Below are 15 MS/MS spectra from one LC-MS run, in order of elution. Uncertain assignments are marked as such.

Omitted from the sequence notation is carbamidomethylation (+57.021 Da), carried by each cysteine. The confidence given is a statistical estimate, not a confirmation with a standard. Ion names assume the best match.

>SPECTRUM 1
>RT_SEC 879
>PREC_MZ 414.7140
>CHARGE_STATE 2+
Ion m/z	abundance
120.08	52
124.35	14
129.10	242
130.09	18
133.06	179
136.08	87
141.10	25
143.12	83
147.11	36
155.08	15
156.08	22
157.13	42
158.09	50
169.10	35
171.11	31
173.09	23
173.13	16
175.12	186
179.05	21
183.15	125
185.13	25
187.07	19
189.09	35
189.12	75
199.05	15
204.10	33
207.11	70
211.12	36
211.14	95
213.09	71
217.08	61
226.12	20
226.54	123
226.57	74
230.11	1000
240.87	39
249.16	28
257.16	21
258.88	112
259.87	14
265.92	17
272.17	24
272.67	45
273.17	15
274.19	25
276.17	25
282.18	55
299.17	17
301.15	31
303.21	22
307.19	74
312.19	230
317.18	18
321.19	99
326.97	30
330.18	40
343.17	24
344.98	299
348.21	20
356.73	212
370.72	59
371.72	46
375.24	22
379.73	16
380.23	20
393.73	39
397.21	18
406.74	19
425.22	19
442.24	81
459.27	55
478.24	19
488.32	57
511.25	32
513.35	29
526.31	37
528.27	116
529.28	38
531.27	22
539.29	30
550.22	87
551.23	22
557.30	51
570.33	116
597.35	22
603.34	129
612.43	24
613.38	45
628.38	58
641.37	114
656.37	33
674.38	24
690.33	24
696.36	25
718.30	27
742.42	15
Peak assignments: -
Peptide candidates: not identified

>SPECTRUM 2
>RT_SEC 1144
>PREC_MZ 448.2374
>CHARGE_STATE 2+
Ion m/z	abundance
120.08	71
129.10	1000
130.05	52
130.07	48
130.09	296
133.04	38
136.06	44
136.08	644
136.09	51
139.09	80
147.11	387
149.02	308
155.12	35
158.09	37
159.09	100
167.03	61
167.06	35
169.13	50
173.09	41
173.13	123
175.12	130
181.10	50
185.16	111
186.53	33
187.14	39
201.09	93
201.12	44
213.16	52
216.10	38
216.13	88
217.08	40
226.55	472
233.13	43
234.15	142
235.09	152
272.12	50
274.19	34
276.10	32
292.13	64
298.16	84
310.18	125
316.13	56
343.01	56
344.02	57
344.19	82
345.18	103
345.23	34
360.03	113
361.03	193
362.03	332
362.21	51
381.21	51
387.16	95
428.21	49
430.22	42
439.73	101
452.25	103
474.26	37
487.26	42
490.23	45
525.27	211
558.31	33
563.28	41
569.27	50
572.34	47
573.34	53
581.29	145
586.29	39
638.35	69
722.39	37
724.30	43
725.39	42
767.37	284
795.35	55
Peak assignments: 147.11 y1 +K, 310.18 y2 +Y, 381.21 y3 +A, 452.25 y4 +A, 581.29 y5 +E, 767.37 y6 +W, 586.29 b5, 129.10 y1-H2O, 130.09 y1-NH3, 563.28 y5-H2O, 298.16 b2-NH3, 569.27 b5-NH3, 439.73 precursor-NH3^2+, 272.12 int. EAA, 387.16 int. WEA, 136.08 imm(Y), 159.09 imm(W)
Peptide candidates:
#1 KWEAAYK, 0.99
PTMs: none; Calculated monoisotopic mass: 894.4600 Da; Explained intensity: 44%; Protein: 4Fe-4S dicluster domain-containing protein (CBS1_01715, A0ABX5QUE9); Location: 204-210; Species: Fervidobacterium changbaicum

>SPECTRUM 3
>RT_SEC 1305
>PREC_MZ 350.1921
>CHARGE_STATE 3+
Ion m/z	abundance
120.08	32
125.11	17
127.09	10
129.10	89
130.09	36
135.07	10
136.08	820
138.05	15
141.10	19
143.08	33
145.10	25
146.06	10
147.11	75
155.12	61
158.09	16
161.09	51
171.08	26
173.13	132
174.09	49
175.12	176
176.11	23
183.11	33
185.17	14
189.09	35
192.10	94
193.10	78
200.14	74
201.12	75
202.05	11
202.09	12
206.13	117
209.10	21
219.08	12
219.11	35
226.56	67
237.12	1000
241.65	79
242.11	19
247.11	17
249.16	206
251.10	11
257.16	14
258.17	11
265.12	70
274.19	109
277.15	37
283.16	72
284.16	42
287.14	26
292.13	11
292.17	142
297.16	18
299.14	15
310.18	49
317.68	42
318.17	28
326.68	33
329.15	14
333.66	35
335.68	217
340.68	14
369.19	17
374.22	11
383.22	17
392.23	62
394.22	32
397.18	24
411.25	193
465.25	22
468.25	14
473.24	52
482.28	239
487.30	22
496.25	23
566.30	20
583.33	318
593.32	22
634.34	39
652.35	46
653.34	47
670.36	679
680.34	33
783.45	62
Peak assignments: 175.12 y1 +R, 274.19 y2 +V, 411.25 y3 +H, 206.13 y3^2+, 482.28 y4 +A, 241.65 y4^2+, 583.33 y5 +T, 292.17 y5^2+, 670.36 y6 +S, 335.68 y6^2+, 783.45 y7 +L, 392.23 y7^2+, 265.12 b2 +TY, 158.09 y1-NH3, 257.16 y2-NH3, 394.22 y3-NH3, 465.25 y4-NH3, 566.30 y5-NH3, 283.16 y5-H2O^2+, 652.35 y6-H2O, 653.34 y6-NH3, 326.68 y6-H2O^2+, 383.22 y7-H2O^2+, 247.11 b2-H2O, 237.12 a2, 161.09 int. ST-CO, 171.08 int. ST-H2O, 173.13 int. LS-CO, 183.11 int. LS-H2O, 189.09 int. ST, 201.12 int. LS, 209.10 int. AH, 249.16 int. YL-CO, 277.15 int. YL, 397.18 int. STAH, 136.08 imm(Y)
Peptide candidates:
#1 TYLSTAHVR picked at isotope +1, 0.99
PTMs: none; Calculated monoisotopic mass: 1046.5509 Da; Explained intensity: 78%; Protein: Glycosyl transferase family 1 (CBS1_00240, A0ABX5QPF0); Location: 387-395; Species: Fervidobacterium changbaicum

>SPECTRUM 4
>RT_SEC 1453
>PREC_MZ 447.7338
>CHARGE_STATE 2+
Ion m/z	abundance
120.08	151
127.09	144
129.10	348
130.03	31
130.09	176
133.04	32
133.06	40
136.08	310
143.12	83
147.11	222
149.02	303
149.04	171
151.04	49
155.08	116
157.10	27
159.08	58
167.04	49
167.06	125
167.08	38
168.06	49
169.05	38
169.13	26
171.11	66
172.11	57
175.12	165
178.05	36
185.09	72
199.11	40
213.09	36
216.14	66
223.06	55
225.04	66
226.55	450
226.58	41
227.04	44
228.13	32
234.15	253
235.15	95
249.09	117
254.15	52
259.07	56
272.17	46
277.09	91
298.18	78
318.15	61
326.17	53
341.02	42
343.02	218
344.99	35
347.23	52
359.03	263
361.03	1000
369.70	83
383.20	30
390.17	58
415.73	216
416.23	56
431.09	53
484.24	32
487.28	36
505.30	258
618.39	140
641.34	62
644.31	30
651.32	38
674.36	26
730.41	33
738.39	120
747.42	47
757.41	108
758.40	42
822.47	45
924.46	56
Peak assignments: 147.11 y1 +K, 234.15 y2 +S, 347.23 y3 +L, 505.30 y5 +GT, 618.39 y6 +I, 747.42 y7 +E, 277.09 b2 +M[Oxidation]E, 390.17 b3 +I, 129.10 y1-H2O, 130.09 y1-NH3, 216.14 y2-H2O, 487.28 y5-H2O, 213.09 b2-CH4SO, 259.07 b2-H2O, 326.17 b3-CH4SO, 484.24 b5-CH4SO, 249.09 a2, 415.73 precursor-CH4SO^2+
Peptide candidates:
#1 M[Oxidation]EIGTLSK, 0.99
PTMs: oxidation on M1; Calculated monoisotopic mass: 893.4528 Da; Explained intensity: 29%; Protein: 8-amino-7-ketopelargonate synthase (CBS1_05690, A0ABX5QS44); Location: 236-243; Species: Fervidobacterium changbaicum

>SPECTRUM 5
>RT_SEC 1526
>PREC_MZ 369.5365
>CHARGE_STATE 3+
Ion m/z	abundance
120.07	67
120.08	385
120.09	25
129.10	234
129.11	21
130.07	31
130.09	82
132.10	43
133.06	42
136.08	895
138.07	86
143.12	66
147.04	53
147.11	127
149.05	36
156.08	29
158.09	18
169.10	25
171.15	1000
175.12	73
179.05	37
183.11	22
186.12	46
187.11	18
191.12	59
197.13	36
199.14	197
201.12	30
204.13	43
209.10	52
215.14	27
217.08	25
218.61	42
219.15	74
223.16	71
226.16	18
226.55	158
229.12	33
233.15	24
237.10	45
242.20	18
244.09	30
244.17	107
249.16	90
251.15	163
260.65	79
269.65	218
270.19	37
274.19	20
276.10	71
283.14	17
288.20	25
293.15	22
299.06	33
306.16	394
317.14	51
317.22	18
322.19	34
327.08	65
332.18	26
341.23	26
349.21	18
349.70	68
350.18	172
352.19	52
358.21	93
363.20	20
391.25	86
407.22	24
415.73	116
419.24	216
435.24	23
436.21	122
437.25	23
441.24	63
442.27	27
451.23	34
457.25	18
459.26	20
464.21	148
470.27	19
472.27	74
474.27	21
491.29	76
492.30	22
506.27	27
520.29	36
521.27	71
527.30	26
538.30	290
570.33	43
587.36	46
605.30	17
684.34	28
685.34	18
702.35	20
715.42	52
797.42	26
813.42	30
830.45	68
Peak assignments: 147.11 y1 +K, 474.27 y4 +RGN, 587.36 y5 +L, 715.42 y6 +Q, 358.21 y6^2+, 830.45 y7 +D, 415.73 y7^2+, 472.27 y8^2+ +L, 129.10 y1-H2O, 130.09 y1-NH3, 457.25 y4-NH3, 570.33 y5-NH3, 349.70 y6-NH3^2+, 813.42 y7-NH3, 407.22 y7-NH3^2+, 249.16 a2, 129.11 imm(R), 136.08 imm(Y)
Peptide candidates:
#1 YLDQLRGNK, 0.45
#2 YLDQIRGNK, 0.45
Mass alone cannot separate the I and L versions.

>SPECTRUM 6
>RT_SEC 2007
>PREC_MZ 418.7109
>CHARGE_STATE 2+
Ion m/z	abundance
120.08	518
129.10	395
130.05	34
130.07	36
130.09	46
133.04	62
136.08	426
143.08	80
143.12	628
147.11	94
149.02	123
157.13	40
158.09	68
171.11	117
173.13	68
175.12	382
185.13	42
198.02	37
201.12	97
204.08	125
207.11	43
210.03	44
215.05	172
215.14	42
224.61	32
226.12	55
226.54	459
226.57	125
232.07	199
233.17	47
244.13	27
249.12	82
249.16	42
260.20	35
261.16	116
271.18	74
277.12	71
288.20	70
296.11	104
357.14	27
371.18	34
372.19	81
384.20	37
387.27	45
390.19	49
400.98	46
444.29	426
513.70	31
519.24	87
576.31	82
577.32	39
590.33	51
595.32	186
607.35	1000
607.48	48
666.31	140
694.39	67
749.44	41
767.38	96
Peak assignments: 147.11 y1 +K, 261.16 y2 +N, 390.19 y3 +E, 519.24 y4 +E, 666.31 y5 +F, 171.11 b2 +GL, 129.10 y1-H2O, 130.09 y1-NH3, 244.13 y2-NH3, 372.19 y3-H2O, 143.12 a2, 120.08 imm(F)
Peptide candidates:
#1 GLFEENK, 0.80

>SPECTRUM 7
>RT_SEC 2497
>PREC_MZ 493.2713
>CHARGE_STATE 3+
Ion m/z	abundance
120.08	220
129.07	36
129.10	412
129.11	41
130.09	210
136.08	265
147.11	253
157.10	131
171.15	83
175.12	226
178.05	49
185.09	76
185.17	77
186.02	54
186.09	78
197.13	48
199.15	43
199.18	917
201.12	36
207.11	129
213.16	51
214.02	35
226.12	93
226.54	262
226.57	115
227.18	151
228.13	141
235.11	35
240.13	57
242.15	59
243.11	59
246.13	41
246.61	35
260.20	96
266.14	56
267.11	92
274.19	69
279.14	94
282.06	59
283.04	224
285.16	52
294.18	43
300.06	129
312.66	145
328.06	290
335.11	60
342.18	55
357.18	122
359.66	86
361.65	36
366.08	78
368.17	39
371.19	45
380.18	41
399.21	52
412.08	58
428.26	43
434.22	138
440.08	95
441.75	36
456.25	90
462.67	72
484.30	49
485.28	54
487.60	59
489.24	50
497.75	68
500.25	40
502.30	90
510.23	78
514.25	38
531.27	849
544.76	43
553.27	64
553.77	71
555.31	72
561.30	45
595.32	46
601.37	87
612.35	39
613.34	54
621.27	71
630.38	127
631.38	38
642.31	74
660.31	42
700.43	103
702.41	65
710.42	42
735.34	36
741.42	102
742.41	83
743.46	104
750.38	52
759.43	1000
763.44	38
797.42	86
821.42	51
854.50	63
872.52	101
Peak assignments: 147.11 y1 +K, 260.20 y2 +L, 630.38 y5 +EQL, 743.46 y6 +I, 267.11 b2 +HE, 510.23 b4 +KD, 735.34 b6 +PQ, 368.17 b6^2+, 489.24 b8^2+ +IE, 553.27 b9^2+ +Q, 129.10 y1-H2O, 130.09 y1-NH3, 854.50 y7-NH3, 246.61 b4-H2O^2+, 359.66 b6-NH3^2+, 544.76 b9-NH3^2+, 487.60 precursor-NH3^3+, 553.77 b9^2+ M+1
Peptide candidates:
#1 HEKDPQIEQLLK, 0.90
PTMs: none; Calculated monoisotopic mass: 1476.7936 Da; Explained intensity: 17%; Protein: ABC transporter substrate-binding protein (CBS1_05560, A0ABX5QRY7); Location: 380-391; Species: Fervidobacterium changbaicum

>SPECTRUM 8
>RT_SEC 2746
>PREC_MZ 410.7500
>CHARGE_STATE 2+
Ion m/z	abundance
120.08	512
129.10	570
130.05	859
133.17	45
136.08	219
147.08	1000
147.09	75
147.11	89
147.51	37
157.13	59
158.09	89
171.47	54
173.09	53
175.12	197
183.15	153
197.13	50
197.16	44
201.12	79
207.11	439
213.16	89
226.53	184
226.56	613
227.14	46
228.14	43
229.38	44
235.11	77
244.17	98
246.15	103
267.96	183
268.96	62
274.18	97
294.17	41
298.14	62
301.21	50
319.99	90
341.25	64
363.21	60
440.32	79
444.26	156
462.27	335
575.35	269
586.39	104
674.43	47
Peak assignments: 147.08 y1 +Q, 246.15 y2 +V, 586.39 y5 +KVI, 235.11 b2 +SF, 363.21 b3 +K, 462.27 b4 +V, 575.35 b5 +I, 674.43 b6 +V, 130.05 y1-NH3, 228.14 y2-H2O, 444.26 b4-H2O, 207.11 a2, 213.16 int. VI, 341.25 int. KVI, 440.32 int. KVIV, 120.08 imm(F)
Peptide candidates:
#1 SFKVIVQ, 0.95
PTMs: none; Calculated monoisotopic mass: 819.4854 Da; Explained intensity: 56%; Protein: Ig-like domain (Group 3) (CBS1_04245, A0ABX5QRR5); Location: 109-115; Species: Fervidobacterium changbaicum

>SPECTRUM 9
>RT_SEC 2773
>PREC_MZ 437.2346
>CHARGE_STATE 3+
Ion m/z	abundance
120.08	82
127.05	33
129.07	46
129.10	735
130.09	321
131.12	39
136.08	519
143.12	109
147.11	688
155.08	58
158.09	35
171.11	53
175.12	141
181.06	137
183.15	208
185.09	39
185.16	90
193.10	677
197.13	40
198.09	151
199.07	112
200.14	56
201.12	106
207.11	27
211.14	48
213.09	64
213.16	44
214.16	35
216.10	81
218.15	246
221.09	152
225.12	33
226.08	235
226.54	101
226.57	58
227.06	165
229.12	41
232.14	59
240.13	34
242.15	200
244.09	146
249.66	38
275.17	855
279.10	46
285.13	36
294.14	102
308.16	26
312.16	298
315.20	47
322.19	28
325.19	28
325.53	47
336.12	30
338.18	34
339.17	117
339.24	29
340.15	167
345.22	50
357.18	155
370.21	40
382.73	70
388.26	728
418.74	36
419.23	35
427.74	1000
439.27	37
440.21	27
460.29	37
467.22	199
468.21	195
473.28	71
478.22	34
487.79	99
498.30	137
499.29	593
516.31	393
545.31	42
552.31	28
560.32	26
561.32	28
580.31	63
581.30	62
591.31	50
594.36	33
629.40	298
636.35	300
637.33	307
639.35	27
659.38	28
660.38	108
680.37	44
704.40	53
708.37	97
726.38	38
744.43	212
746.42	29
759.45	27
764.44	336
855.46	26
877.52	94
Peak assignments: 175.12 y1 +R, 232.14 y2 +G, 345.22 y3 +I, 473.28 y4 +Q, 636.35 y5 +Y, 764.44 y6 +K, 382.73 y6^2+, 877.52 y7 +I, 439.27 y7^2+, 487.79 y8^2+ +P, 325.53 y8^3+, 545.31 y9^2+ +D, 221.09 b2 +GY, 336.12 b3 +D, 158.09 y1-NH3, 193.10 a2, 136.08 imm(Y)
Peptide candidates:
#1 GYDPIKYQIGR, 0.99
PTMs: none; Calculated monoisotopic mass: 1308.6826 Da; Explained intensity: 19%; Protein: Probable 2,3-bisphosphoglycerate-independent phosphoglycerate mutase (apgM, A0ABX5QQ66); Location: 80-90; Species: Fervidobacterium changbaicum

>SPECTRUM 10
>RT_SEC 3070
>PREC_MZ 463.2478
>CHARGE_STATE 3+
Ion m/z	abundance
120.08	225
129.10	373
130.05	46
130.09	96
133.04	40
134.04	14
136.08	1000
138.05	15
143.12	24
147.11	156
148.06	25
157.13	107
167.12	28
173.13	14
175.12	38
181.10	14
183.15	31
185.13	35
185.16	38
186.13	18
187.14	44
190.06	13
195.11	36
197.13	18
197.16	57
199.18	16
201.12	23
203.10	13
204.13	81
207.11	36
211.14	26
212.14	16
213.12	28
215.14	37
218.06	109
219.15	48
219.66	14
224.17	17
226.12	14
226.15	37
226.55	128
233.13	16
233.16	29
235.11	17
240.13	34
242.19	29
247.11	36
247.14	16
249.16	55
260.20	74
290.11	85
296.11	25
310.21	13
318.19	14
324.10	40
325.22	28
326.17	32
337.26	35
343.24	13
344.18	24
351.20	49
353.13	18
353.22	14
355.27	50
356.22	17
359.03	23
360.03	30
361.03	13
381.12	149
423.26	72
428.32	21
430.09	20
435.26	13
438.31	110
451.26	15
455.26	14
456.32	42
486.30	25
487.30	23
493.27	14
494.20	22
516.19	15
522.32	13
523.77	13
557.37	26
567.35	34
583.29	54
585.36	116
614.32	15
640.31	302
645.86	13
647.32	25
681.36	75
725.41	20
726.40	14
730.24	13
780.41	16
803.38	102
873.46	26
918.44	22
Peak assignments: 147.11 y1 +K, 260.20 y2 +I, 423.26 y3 +Y, 583.29 y4 +C, 640.31 y5 +G, 803.38 y6 +Y, 242.19 b2 +KL, 355.27 b3 +L, 456.32 b4 +T, 585.36 b5 +E, 129.10 y1-H2O, 130.09 y1-NH3, 224.17 b2-H2O, 337.26 b3-H2O, 438.31 b4-H2O, 219.66 b4-H2O^2+, 567.35 b5-H2O, 428.32 a4, 557.37 a5, 187.14 int. LT-CO, 190.06 int. GC-CO, 197.13 int. LT-H2O, 215.14 int. LT, 218.06 int. GC, 296.11 int. CY-CO, 324.10 int. CY, 326.17 int. LTE-H2O, 344.18 int. LTE, 381.12 int. YGC, 494.20 int. GCYI, 133.04 imm(C(cam)), 136.08 imm(Y)
Peptide candidates:
#1 KLLTEYGCYIK, 0.99
PTMs: only the fixed ones; Calculated monoisotopic mass: 1386.7217 Da; Explained intensity: 60%; Protein: Iron-only hydrogenase system regulator (CBS1_09575, A0ABX5QU34); Location: 27-37; Species: Fervidobacterium changbaicum

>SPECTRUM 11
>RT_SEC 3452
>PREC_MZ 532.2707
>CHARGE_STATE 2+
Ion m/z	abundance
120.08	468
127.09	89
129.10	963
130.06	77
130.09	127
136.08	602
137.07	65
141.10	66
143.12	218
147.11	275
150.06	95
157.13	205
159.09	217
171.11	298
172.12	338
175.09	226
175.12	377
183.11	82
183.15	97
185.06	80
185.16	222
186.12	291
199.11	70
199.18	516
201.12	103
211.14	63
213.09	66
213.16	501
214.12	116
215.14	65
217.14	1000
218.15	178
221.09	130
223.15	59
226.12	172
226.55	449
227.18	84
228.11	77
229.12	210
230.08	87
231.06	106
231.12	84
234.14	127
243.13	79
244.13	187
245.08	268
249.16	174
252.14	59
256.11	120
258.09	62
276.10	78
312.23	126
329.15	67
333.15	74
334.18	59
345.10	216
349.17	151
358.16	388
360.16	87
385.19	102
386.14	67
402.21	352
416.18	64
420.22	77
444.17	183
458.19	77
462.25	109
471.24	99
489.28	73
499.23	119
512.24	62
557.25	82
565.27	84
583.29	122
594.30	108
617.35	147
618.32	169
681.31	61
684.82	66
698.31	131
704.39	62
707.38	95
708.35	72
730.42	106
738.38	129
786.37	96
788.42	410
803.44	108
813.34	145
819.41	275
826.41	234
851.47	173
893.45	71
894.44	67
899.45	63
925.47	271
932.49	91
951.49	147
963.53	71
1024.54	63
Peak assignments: 234.14 y2 +KS, 349.17 y3 +D, 462.25 y4 +I, 819.41 y7 +DEI, 932.49 y8 +L, 360.16 b3 +MLD, 217.14 a2
Peptide candidates:
#1 MLDEIIDKS, 0.80

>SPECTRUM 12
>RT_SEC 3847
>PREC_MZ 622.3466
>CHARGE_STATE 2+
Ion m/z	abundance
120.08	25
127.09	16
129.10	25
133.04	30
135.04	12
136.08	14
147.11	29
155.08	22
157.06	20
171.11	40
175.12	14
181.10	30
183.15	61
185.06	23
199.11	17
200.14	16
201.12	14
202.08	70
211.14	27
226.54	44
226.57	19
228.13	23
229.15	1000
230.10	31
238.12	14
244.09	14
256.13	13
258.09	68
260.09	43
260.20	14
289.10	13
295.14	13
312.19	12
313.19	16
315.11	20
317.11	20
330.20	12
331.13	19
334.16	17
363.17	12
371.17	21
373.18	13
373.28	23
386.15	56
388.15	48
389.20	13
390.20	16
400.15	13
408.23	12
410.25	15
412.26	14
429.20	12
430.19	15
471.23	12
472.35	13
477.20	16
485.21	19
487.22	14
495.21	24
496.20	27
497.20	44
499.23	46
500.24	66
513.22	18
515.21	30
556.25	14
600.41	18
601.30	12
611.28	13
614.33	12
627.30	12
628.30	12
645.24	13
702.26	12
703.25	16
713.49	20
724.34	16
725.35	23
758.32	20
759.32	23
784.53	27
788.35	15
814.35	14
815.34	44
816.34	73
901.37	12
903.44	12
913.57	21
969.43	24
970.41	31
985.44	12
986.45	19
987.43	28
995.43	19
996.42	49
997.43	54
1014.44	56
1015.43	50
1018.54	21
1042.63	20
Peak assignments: 147.11 y1 +K, 260.20 y2 +I, 373.28 y3 +L, 472.35 y4 +V, 600.41 y5 +Q, 713.49 y6 +I, 784.53 y7 +A, 913.57 y8 +E, 1042.63 y9 +E, 202.08 b2 +SN, 331.13 b3 +E, 129.10 y1-H2O, 185.06 b2-NH3
Peptide candidates:
#1 SNEEAIQVLIK, 0.90
PTMs: none; Calculated monoisotopic mass: 1242.6820 Da; Explained intensity: 10%; Protein: Enolase (eno, A0ABX5QSN3); Location: 215-225; Species: Fervidobacterium changbaicum

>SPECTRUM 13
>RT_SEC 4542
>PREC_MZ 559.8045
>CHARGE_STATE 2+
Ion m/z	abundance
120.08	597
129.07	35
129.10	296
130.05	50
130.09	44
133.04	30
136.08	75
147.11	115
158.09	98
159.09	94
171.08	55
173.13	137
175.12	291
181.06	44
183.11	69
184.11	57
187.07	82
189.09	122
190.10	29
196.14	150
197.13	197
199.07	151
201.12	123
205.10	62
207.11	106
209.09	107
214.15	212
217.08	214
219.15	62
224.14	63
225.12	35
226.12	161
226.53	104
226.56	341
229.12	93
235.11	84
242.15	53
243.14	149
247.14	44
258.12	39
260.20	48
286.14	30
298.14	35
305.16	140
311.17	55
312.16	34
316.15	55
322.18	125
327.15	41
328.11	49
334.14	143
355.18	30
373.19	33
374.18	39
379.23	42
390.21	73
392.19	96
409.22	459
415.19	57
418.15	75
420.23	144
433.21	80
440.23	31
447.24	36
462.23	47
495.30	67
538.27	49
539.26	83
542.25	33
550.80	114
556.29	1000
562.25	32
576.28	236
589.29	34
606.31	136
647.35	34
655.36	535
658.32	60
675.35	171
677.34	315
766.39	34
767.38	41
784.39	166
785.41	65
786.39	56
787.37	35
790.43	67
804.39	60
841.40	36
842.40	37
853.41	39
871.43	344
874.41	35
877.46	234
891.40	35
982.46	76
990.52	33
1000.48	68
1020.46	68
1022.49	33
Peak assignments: 147.11 y1 +K, 260.20 y2 +L, 420.23 y3 +C, 606.31 y4 +W, 677.34 y5 +A, 790.43 y6 +I, 877.46 y7 +S, 242.15 b2 +QL, 129.10 y1-H2O, 130.09 y1-NH3, 224.14 b2-H2O, 225.12 b2-NH3, 311.17 b3-H2O, 312.16 b3-NH3, 495.30 b5-H2O, 841.40 b7-H2O, 214.15 a2, 550.80 precursor-H2O^2+, 133.04 imm(C(cam)), 159.09 imm(W), 842.40 b7-H2O M+1
Peptide candidates:
#1 QLSIAWCLK, 0.99
PTMs: only the fixed ones; Calculated monoisotopic mass: 1117.5954 Da; Explained intensity: 20%; Protein: Aldo/keto reductase (CBS1_02535, A0ABX5QQV1); Location: 267-275; Species: Fervidobacterium changbaicum

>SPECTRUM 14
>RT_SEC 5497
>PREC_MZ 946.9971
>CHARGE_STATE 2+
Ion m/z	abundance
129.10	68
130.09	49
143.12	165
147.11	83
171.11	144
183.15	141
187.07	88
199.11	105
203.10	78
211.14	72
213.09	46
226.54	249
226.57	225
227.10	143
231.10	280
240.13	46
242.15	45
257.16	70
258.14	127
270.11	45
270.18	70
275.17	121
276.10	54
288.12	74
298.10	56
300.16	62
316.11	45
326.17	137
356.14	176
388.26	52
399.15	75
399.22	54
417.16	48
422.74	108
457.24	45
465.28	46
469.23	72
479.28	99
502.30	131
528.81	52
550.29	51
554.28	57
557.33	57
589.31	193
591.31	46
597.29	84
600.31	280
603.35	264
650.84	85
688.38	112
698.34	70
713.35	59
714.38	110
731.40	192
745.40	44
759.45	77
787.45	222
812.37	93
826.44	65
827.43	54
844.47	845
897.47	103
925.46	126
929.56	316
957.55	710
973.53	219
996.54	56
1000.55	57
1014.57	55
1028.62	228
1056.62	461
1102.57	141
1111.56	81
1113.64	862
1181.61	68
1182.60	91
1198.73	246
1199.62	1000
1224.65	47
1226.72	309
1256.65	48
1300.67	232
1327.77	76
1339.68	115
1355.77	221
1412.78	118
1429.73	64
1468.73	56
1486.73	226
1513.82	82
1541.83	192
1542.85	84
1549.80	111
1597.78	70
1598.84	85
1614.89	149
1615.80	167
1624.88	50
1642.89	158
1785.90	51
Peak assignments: 147.11 y1 +K, 550.29 y5, 713.35 y6 +Y, 826.44 y7 +L, 1111.56 y10 +DVA, 1224.65 y11 +I, 1339.68 y12 +D, 1549.80 y14 +PI, 231.10 b2 +TE, 897.47 b8, 996.54 b9 +V, 129.10 y1-H2O, 130.09 y1-NH3, 213.09 b2-H2O, 326.17 b3-H2O, 203.10 a2
Peptide candidates:
#1 TEIPIDIDVALYTNSTK, 0.90
PTMs: none; Calculated monoisotopic mass: 1891.9779 Da; Explained intensity: 10%; Protein: Ig-like domain (Group 3) (CBS1_04245, A0ABX5QRR5); Location: 213-229; Species: Fervidobacterium changbaicum

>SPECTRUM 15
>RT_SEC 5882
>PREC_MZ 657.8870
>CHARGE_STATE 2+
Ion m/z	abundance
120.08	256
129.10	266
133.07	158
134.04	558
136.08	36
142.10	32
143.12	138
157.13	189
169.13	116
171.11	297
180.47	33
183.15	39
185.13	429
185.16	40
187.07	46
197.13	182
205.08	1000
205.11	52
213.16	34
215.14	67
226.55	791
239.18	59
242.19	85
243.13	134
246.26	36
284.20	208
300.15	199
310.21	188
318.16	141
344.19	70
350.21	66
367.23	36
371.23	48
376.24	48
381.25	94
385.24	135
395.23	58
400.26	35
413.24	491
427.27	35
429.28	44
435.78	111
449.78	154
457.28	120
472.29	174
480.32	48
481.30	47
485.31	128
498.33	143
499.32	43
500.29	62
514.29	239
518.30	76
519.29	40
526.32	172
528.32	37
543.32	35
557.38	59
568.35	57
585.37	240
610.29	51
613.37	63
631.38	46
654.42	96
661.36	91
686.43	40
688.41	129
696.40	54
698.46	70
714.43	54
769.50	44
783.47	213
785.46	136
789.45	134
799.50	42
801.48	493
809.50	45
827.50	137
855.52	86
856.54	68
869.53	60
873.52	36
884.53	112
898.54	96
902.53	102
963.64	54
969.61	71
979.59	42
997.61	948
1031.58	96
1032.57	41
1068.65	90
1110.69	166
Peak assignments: 134.04 y1 +D, 205.08 y2 +A, 318.16 y3 +I, 514.29 y5 +PV, 661.36 y6 +F, 789.45 y7 +K, 395.23 y7^2+, 902.53 y8 +I, 1031.58 y9 +E, 171.11 b2 +LG, 284.20 b3 +I, 413.24 b4 +E, 526.32 b5 +I, 654.42 b6 +K, 801.48 b7 +F, 898.54 b8 +P, 449.78 b8^2+, 997.61 b9 +V, 1110.69 b10 +I, 187.07 y2-H2O, 300.15 y3-H2O, 884.53 y8-H2O, 783.47 b7-H2O, 979.59 b9-H2O, 143.12 a2, 385.24 a4, 498.33 a5, 969.61 a9, 157.13 int. IA-CO, 169.13 int. PV-CO, 185.13 int. IA, 185.16 int. VI-CO, 197.13 int. PV, 213.16 int. VI, 215.14 int. IE-CO, 242.19 int. IK, 243.13 int. IE, 310.21 int. PVI, 344.19 int. FPV, 371.23 int. EIK, 381.25 int. PVIA, 457.28 int. FPVI, 472.29 int. KFPV, 518.30 int. EIKF, 120.08 imm(F)
Peptide candidates:
#1 LGIEIKFPVIAD, 0.99
PTMs: none; Calculated monoisotopic mass: 1313.7595 Da; Explained intensity: 69%; Protein: Peroxiredoxin (CBS1_06530, A0AAE5XBZ0); Location: 89-100; Species: Fervidobacterium changbaicum

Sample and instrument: Sample: Fervidobacterium changbaicum. Sample details: strain: CBS-1; genome: CP026721. The proteins underwent trypsin digestion. Run on Orbitrap Exploris 480.